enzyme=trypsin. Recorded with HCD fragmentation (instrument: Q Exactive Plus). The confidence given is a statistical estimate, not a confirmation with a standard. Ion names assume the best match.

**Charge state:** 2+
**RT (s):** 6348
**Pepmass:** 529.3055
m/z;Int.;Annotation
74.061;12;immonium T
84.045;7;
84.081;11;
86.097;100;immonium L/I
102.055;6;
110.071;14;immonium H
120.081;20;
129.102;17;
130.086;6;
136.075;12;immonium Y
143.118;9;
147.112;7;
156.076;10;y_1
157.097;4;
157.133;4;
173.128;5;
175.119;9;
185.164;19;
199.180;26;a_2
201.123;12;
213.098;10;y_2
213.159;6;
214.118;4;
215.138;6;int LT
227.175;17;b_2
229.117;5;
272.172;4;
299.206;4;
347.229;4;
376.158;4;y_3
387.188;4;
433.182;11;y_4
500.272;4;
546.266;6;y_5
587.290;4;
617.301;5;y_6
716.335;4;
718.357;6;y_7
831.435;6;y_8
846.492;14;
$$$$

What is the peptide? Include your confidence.
LLLTAIGYGH, probability 99%